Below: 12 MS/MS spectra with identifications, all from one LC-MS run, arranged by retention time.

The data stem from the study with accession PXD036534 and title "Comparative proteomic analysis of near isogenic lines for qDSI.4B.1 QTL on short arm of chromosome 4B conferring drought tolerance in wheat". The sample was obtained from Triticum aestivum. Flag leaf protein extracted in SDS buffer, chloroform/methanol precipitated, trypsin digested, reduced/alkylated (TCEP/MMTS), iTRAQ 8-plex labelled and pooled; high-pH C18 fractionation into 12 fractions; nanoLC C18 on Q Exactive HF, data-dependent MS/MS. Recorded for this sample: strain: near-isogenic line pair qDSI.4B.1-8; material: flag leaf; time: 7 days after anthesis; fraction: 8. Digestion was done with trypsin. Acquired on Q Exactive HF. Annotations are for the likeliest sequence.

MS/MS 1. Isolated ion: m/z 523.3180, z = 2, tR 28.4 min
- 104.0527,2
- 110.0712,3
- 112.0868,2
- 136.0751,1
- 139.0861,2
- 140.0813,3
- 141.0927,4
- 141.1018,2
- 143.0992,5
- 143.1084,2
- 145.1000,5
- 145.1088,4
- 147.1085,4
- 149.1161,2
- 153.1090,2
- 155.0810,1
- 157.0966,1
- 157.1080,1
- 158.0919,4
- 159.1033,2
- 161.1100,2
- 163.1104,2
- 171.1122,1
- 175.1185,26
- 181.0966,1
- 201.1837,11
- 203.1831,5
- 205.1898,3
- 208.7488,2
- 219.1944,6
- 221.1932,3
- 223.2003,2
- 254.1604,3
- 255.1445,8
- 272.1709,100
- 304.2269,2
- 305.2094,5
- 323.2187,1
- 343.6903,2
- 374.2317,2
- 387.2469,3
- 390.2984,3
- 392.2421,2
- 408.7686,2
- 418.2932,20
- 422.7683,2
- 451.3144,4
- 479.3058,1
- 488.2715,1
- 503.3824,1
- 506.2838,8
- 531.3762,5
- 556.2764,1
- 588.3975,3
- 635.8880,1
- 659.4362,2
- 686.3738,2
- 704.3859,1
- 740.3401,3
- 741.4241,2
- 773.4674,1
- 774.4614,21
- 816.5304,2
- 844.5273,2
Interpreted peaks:
- y1 +R, 175.1185
- y2 +P, 272.1709
- b1 +(+304.21)-L, 418.2932
- b2 +I, 531.3762
- b3 +G, 588.3975
- b4 +A, 659.4362
- b5 +D, 774.4614
- y1-H2O, 157.1080
- y1-NH3, 158.0919
- y2-H2O, 254.1604
- y2-NH3, 255.1445
- a1, 390.2984
- a2, 503.3824
- int(IG), 171.1122
- imm(R-NH3), 112.0868
- cleaved tag, 305.2094
Top hit: (+304.21)-LIGADPR [98%]
Mods: an iTRAQ 8-plex tag on the N-terminus; Stretches of unproven order: none

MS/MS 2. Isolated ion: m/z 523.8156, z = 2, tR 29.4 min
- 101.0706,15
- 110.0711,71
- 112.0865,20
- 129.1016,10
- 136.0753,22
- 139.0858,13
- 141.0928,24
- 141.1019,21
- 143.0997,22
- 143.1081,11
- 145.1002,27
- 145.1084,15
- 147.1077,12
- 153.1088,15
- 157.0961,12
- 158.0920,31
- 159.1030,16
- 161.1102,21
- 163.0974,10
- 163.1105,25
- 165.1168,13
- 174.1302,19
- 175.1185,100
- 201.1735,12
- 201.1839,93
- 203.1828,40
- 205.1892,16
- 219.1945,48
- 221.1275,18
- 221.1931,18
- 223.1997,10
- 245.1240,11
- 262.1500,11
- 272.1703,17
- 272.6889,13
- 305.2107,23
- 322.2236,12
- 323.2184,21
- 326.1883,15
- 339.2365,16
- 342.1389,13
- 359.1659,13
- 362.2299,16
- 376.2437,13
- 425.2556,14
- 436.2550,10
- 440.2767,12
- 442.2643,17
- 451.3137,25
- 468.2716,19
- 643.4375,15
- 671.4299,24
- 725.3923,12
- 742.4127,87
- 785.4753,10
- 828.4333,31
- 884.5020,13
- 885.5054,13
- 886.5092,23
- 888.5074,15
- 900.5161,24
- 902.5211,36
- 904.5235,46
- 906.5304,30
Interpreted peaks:
- y1 +R, 175.1185
- y2 +S, 262.1500
- b1 +(+304.21)-A, 376.2437
- b4 +VPV, 671.4299
- b6 +GG, 785.4753
- y1-NH3, 158.0920
- y2-NH3, 245.1240
- y4-NH3, 359.1659
- a4, 643.4375
- imm(R-NH3), 112.0865
- cleaved tag, 305.2107
Top hit: (+304.21)-AVPVGGSR [90%]
Mods: an iTRAQ 8-plex tag on the N-terminus; Stretches of unproven order: V2-V4

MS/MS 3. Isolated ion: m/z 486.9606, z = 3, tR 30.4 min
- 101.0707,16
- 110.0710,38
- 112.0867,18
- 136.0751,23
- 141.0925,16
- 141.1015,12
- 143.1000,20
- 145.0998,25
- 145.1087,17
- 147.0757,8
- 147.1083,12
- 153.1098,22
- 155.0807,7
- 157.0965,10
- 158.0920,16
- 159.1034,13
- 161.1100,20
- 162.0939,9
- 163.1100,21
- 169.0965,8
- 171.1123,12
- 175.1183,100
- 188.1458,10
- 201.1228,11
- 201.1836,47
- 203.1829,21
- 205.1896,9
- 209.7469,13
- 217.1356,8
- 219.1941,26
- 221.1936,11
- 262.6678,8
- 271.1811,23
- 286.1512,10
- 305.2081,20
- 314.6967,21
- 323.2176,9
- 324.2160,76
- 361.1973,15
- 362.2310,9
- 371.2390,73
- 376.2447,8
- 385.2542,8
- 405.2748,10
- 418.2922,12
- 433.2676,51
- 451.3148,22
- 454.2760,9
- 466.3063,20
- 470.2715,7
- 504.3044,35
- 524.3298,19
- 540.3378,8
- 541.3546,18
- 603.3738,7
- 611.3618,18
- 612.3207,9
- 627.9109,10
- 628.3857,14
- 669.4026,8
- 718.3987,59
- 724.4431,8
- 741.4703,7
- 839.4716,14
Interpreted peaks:
- y1 +R, 175.1183
- y4 +PLR, 541.3546
- y4²⁺, 271.1811
- y5 +S, 628.3857
- y5²⁺, 314.6967
- y6 +I, 741.4703
- y6²⁺, 371.2390
- b1 +(+304.21)-Q, 433.2676
- b2 +A, 504.3044
- b3 +V, 603.3738
- b4 +D, 718.3987
- y1-NH3, 158.0920
- y4-NH3, 524.3298
- y4-NH3²⁺, 262.6678
- y5-NH3, 611.3618
- y6-NH3, 724.4431
- y6-H2O²⁺, 362.2310
- y7-NH3, 839.4716
- a1, 405.2748
- int(AV), 171.1123
- int(IS), 201.1228
- int(SPLR), 454.2760
- imm(Q), 101.0707
- imm(R-NH3), 112.0867
Top hit: (+304.21)-QAVDISPLRR [99%]
Mods: an iTRAQ 8-plex tag on the N-terminus; Stretches of unproven order: P7-R9

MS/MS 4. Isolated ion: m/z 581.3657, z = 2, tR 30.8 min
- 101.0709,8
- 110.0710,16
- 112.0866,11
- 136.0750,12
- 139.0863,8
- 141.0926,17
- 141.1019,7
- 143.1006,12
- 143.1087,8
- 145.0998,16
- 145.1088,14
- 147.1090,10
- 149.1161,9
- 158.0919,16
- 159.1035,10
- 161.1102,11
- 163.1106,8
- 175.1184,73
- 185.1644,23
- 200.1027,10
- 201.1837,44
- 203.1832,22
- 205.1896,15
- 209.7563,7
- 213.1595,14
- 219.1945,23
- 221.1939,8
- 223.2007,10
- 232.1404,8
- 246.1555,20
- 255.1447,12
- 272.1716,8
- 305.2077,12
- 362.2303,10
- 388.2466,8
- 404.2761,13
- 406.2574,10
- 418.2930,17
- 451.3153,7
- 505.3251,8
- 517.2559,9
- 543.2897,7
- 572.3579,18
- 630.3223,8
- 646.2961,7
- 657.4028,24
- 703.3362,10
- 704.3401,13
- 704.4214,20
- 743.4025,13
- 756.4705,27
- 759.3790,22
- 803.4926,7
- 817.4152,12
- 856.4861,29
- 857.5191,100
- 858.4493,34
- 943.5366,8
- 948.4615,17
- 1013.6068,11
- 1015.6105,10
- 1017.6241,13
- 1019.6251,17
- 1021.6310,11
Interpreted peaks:
- y1 +R, 175.1184
- y6, 657.4028
- y7 +V, 756.4705
- b1 +(+304.21)-T, 406.2574
- b2 +V, 505.3251
- b4 +AQ, 704.4214
- b5 +V, 803.4926
- y1-NH3, 158.0919
- precursor-H2O²⁺, 572.3579
- imm(Q), 101.0709
- imm(R-NH3), 112.0866
Top hit: (+304.21)-TVAQVALR [99%]
Mods: an iTRAQ 8-plex tag on the N-terminus; Stretches of unproven order: A3-Q4, A6-L7

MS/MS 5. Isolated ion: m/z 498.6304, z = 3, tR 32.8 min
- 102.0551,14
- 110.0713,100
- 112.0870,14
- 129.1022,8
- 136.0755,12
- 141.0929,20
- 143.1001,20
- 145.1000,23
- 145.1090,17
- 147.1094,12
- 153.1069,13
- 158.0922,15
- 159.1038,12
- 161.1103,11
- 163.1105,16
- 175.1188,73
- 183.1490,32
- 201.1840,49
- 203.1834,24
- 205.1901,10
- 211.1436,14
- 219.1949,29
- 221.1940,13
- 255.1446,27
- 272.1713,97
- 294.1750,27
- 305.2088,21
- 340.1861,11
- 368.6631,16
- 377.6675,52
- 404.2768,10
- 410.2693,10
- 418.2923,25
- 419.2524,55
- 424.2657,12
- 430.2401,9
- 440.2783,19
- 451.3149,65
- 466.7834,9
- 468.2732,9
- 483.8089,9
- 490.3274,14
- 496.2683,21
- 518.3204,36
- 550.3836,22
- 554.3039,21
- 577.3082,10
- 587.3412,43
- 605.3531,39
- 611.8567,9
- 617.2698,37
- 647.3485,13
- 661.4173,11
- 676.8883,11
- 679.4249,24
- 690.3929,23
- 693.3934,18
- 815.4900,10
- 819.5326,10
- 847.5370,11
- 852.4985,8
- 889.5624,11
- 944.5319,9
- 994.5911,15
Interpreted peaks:
- y1 +R, 175.1188
- y2 +P, 272.1713
- y5 +FVE, 647.3485
- b3 +(+304.21)-RTV, 661.4173
- b5 +SV, 847.5370
- b5²⁺, 424.2657
- b6 +F, 994.5911
- b8²⁺ +VE, 611.8567
- y1-NH3, 158.0922
- y2-NH3, 255.1446
- a5, 819.5326
- imm(E), 102.0551
- imm(R-NH3), 112.0870
- cleaved tag, 305.2088
Top hit: (+304.21)-RTVSVFVEPR [98%]
Mods: an iTRAQ 8-plex tag on the N-terminus; Stretches of unproven order: R1-V3, S4-V5, V7-E8

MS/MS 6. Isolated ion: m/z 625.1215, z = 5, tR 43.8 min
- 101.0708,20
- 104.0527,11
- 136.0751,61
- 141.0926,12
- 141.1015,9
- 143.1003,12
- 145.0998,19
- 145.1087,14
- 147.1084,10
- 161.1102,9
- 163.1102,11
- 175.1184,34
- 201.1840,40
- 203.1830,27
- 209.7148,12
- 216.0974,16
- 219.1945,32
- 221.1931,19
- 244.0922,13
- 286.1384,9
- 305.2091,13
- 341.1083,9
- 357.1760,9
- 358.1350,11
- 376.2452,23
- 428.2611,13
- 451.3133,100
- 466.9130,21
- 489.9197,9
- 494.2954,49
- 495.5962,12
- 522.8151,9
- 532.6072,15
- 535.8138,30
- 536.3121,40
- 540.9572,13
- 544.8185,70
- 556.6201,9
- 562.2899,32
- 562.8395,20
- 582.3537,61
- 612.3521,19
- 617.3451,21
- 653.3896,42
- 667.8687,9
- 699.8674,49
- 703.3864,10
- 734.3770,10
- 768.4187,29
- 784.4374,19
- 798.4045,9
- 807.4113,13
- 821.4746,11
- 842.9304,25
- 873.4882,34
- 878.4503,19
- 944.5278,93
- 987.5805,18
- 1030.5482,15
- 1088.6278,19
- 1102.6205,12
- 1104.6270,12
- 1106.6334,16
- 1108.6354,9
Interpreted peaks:
- y1 +K(+304.21), 451.3133
- y2 +M, 582.3537
- y3 +A, 653.3896
- y4 +D, 768.4187
- b6, 987.5805
- b6²⁺, 494.2954
- b7 +T, 1088.6278
- b7²⁺, 544.8185
- b9²⁺ +YM(+15.99), 699.8674
- b11²⁺ +SQ, 807.4113
- b12²⁺ +A, 842.9304
- b13²⁺ +A, 878.4503
- b7-H2O²⁺, 535.8138
- b8-H2O²⁺, 617.3451
- b10-H2O²⁺, 734.3770
- b11-H2O²⁺, 798.4045
- int(SQ), 216.0974
- int(QD), 244.0922
- int(LGD), 286.1384
- int(ALGD), 357.1760
- int(NQD), 358.1350
- imm(Q), 101.0708
- imm(M), 104.0527
- imm(Y), 136.0751
- cleaved tag, 305.2091
- b7-H2O²⁺ iso1, 536.3121
Top hit: (+304.21)-RVQLADTYM(+15.99)SQAALGDANQDAMK(+304.21) [90%]
Mods: an iTRAQ 8-plex tag on the N-terminus, oxidation on M9 and an iTRAQ 8-plex tag on K23; Stretches of unproven order: R1-D6, Y8-M9, S10-Q11, L14-Q19

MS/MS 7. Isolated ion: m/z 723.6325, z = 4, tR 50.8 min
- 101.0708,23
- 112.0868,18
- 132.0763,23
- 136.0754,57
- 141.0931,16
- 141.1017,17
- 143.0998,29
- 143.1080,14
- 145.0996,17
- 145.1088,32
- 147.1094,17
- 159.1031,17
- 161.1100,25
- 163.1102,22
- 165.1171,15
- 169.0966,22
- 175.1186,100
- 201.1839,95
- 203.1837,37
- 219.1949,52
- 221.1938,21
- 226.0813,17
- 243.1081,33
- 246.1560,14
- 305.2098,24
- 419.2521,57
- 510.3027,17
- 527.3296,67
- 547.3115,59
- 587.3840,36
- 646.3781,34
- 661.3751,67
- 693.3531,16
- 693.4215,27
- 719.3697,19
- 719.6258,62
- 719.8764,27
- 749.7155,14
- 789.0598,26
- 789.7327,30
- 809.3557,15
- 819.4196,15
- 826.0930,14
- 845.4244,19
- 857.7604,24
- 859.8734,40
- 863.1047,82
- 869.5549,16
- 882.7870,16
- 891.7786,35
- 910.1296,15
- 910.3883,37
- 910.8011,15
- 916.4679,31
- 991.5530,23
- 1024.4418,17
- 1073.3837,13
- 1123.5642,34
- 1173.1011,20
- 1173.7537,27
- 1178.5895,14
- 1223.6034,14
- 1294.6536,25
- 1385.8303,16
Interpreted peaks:
- y1 +R, 175.1186
- y2 +A, 246.1560
- y5 +PAL, 527.3296
- y8 +LTK(+304.21), 1173.7537
- y8²⁺, 587.3840
- y10 +PD, 1385.8303
- y10²⁺, 693.4215
- y14²⁺, 991.5530
- y14³⁺, 661.3751
- y16²⁺ +C(+45.99)D, 1123.5642
- y17²⁺ +V, 1173.1011
- b1 +(+304.21)-N, 419.2521
- b2 +Q, 547.3115
- b3 +V, 646.3781
- b5 +C(+45.99)D, 910.3883
- b6 +N, 1024.4418
- b11²⁺, 859.8734
- b14³⁺ +LTK(+304.21), 789.0598
- b17³⁺ +PAL, 882.7870
- y5-NH3, 510.3027
- precursor-NH3⁴⁺, 719.3697
- int(PA-CO), 141.1017
- int(PA), 169.0966
- imm(Q), 101.0708
- imm(R-NH3), 112.0868
- imm(Y), 136.0754
- cleaved tag, 305.2098
- precursor-NH3⁴⁺ iso1, 719.6258
- precursor-NH3⁴⁺ iso2, 719.8764
Top hit: (+304.21)-NQVC(+45.99)DNYYRPDLTK(+304.21)PALAR [99%]
Mods: an iTRAQ 8-plex tag on the N-terminus, methylthio (MMTS) blocking on C4 and an iTRAQ 8-plex tag on K14; Stretches of unproven order: C4-D5, Y7-R9, P10-D11, L12-K14, P15-L17

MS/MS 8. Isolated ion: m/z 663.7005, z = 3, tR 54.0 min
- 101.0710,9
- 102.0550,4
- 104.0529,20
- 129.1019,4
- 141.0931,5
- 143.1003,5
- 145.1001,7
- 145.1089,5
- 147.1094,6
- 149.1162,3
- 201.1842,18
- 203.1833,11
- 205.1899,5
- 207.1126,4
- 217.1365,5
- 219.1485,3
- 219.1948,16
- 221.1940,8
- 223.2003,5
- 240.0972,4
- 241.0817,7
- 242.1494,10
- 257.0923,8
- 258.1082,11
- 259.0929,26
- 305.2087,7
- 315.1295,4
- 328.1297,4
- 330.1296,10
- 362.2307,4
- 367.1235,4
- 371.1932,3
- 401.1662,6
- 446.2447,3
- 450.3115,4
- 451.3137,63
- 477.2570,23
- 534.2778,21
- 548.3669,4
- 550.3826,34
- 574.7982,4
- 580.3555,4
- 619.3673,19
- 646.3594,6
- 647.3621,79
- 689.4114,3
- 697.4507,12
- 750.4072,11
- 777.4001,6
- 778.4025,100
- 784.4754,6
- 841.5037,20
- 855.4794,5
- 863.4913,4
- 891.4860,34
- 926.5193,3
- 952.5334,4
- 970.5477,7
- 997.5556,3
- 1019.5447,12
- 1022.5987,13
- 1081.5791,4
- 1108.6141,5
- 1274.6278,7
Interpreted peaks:
- y1 +K(+304.21), 451.3137
- y2 +V, 550.3826
- y3 +F, 697.4507
- y4 +S, 784.4754
- y5 +G, 841.5037
- y6 +E, 970.5477
- b1 +(+304.21)-G, 362.2307
- b2 +D, 477.2570
- b3 +G, 534.2778
- b4 +L, 647.3621
- b5 +M, 778.4025
- b6 +I, 891.4860
- b7 +Q, 1019.5447
- y6-H2O, 952.5334
- y7-NH3, 1081.5791
- b10-H2O, 1274.6278
- a4, 619.3673
- a5, 750.4072
- a6, 863.4913
- int(QE-H2O), 240.0972
- int(IQ), 242.1494
- int(QE), 258.1082
- int(QEG), 315.1295
- imm(Q), 101.0710
- imm(E), 102.0550
- imm(M), 104.0529
- cleaved tag, 305.2087
Top hit: (+304.21)-GDGLMIQEGSFVK(+304.21) [99%]
Mods: an iTRAQ 8-plex tag on the N-terminus and an iTRAQ 8-plex tag on K13; Stretches of unproven order: none

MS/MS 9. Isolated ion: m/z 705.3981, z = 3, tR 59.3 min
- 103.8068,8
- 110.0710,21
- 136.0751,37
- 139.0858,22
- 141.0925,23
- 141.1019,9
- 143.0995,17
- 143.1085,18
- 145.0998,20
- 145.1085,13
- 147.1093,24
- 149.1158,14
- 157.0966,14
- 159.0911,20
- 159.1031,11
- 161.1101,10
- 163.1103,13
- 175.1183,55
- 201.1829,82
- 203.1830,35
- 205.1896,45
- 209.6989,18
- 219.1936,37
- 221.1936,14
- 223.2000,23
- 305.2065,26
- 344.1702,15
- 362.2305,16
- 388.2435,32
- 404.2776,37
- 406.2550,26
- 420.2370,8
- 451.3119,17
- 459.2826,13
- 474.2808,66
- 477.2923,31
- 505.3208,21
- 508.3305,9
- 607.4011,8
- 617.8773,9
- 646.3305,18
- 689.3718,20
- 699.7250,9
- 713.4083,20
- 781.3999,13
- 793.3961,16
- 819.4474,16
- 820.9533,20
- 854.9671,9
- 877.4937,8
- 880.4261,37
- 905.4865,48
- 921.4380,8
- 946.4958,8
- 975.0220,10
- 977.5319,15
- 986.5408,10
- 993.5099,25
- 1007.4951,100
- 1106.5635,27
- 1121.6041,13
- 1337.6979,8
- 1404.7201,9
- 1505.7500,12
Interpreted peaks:
- y1 +R, 175.1183
- y3 +IW, 474.2808
- y5 +GD, 646.3305
- y6 +F, 793.3961
- y7 +S, 880.4261
- y8 +L, 993.5099
- y9²⁺ +K(+304.21), 713.4083
- y11²⁺ +PD, 819.4474
- y12²⁺ +A, 854.9671
- b1 +(+304.21)-T, 406.2550
- b2 +A, 477.2923
- b4 +PD, 689.3718
- b6²⁺ +K(+304.21)L, 617.8773
- b10²⁺, 820.9533
- b11²⁺ +I, 877.4937
- y2-NH3, 344.1702
- b2-H2O, 459.2826
- precursor-NH3³⁺, 699.7250
- imm(W), 159.0911
Top hit: (+304.21)-TAPDK(+304.21)LSFGDIWR [99%]
Mods: an iTRAQ 8-plex tag on the N-terminus and an iTRAQ 8-plex tag on K5; Stretches of unproven order: P3-D4, G9-D10

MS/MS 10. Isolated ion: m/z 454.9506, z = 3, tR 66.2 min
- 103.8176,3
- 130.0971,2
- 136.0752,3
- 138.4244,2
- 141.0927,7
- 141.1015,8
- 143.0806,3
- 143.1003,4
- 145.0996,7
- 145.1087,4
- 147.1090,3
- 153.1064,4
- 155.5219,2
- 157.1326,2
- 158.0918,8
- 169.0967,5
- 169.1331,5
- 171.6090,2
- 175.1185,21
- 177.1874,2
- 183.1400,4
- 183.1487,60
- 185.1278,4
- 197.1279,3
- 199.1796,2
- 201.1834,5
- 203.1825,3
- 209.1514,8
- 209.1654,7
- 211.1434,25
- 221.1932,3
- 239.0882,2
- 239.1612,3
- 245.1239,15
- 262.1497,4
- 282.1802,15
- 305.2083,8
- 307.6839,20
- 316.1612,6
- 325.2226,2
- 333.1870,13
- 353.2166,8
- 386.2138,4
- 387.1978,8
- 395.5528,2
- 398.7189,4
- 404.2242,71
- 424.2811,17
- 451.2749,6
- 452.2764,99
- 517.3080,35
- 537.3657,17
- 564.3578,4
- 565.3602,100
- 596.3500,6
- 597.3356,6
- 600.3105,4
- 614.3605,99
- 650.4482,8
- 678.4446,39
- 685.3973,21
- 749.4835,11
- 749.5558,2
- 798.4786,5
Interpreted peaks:
- y1 +R, 175.1185
- y2 +S, 262.1497
- y3 +A, 333.1870
- y4 +A, 404.2242
- y5 +I, 517.3080
- y6 +P, 614.3605
- y6²⁺, 307.6839
- y7 +A, 685.3973
- y8 +L, 798.4786
- b1 +(+304.21)-F, 452.2764
- b2 +L, 565.3602
- b3 +L, 678.4446
- b4 +A, 749.4835
- y1-NH3, 158.0918
- y2-NH3, 245.1239
- y3-NH3, 316.1612
- y4-H2O, 386.2138
- y4-NH3, 387.1978
- y6-H2O, 596.3500
- y6-NH3, 597.3356
- a1, 424.2811
- a2, 537.3657
- a3, 650.4482
- int(AP-CO), 141.1015
- int(AA), 143.0806
- int(LA-CO), 157.1326
- int(AP), 169.0967
- int(PI-CO), 183.1487
- int(LA), 185.1278
- int(PI), 211.1434
- int(LAP), 282.1802
- int(APIA), 353.2166
Top hit: (+304.21)-FLLAPIAASR [99%]
Mods: an iTRAQ 8-plex tag on the N-terminus; Stretches of unproven order: none

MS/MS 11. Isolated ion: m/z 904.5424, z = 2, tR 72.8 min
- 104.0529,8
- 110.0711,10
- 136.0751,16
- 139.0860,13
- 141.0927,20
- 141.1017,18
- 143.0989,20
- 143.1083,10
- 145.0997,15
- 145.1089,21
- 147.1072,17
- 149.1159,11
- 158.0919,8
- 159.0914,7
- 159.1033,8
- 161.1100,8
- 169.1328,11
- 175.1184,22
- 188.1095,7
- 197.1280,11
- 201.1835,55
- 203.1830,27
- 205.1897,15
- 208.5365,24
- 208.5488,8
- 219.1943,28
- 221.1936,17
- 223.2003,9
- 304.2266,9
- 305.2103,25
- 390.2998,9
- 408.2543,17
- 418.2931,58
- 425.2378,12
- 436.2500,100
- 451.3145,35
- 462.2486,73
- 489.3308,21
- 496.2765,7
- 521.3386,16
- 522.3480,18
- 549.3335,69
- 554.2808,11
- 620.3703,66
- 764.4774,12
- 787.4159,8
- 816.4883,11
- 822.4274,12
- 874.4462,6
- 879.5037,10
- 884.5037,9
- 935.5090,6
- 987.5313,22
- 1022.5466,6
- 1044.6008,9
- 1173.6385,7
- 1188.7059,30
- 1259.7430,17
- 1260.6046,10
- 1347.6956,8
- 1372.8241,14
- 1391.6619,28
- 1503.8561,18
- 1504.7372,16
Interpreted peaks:
- y1 +K(+304.21), 451.3145
- y2 +A, 522.3480
- y4 +EL, 764.4774
- y5 +D, 879.5037
- y8 +PVI, 1188.7059
- y9 +A, 1259.7430
- y10 +I, 1372.8241
- b1 +(+304.21)-M, 436.2500
- b2 +I, 549.3335
- b3 +A, 620.3703
- b5 +PV, 816.4883
- b7 +ID, 1044.6008
- b8 +E, 1173.6385
- a1, 408.2543
- a2, 521.3386
- int(PVID), 425.2378
- int(PVIDE), 554.2808
- imm(M), 104.0529
- cleaved tag, 305.2103
Top hit: (+304.21)-MIAPVIDELAK(+304.21) [99%]
Mods: an iTRAQ 8-plex tag on the N-terminus and an iTRAQ 8-plex tag on K11; Stretches of unproven order: P4-V5
Looks chimeric with: (+304.21)-LMTGDLSPLDGMVR (2+), giving y1 175.1184, y4 462.2486, b5 822.4274, b6 935.5090, b7 1022.5466, b10 1347.6956, y13 1391.6619

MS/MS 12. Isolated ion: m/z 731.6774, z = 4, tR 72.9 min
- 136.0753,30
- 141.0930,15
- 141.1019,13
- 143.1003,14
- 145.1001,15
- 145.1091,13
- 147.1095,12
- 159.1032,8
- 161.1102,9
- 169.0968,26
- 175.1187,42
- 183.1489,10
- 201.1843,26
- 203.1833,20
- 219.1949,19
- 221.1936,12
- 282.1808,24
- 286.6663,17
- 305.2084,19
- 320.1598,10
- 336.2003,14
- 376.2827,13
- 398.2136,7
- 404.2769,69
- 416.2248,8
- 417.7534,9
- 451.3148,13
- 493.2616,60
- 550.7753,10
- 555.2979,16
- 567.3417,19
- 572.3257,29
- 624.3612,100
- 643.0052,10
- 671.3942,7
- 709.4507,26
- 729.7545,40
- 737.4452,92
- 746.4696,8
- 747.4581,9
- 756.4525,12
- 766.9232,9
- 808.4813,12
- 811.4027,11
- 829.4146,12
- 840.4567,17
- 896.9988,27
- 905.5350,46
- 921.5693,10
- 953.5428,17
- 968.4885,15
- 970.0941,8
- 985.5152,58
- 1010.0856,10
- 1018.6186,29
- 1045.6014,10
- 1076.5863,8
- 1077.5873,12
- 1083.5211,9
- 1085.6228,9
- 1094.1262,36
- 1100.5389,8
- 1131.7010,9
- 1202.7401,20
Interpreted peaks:
- y1 +R, 175.1187
- y5, 572.3257
- y5²⁺, 286.6663
- y6 +V, 671.3942
- y6²⁺, 336.2003
- y9 +GQE, 985.5152
- y9²⁺, 493.2616
- y10 +D, 1100.5389
- y10²⁺, 550.7753
- y11²⁺ +K(+304.21), 766.9232
- y12²⁺ +F, 840.4567
- y13²⁺ +L, 896.9988
- y14²⁺ +I, 953.5428
- y15²⁺ +L, 1010.0856
- y16²⁺ +A, 1045.6014
- y17²⁺ +P, 1094.1262
- y17³⁺, 729.7545
- b1 +(+304.21)-V, 404.2769
- b2 +Y, 567.3417
- b3 +G, 624.3612
- b4 +L, 737.4452
- b6 +PA, 905.5350
- b7 +L, 1018.6186
- b8 +I, 1131.7010
- b12²⁺, 970.0941
- y5-NH3, 555.2979
- y9-NH3, 968.4885
- y10-NH3, 1083.5211
- y17-NH3²⁺, 1085.6228
- a1, 376.2827
- a4, 709.4507
- int(PA-CO), 141.1019
- int(PA), 169.0968
- int(LPA), 282.1808
- int(PGSR), 398.2136
- int(LFK(+304.21)D), 808.4813
- imm(Y), 136.0753
Top hit: (+304.21)-VYGLPALILFK(+304.21)DGQEVPGSRR [99%]
Mods: an iTRAQ 8-plex tag on the N-terminus and an iTRAQ 8-plex tag on K11; Protein: Thioredoxin domain-containing protein (CFC21_026491, A0A9R1EKR6); Stretches of unproven order: G13-E15, P17-R20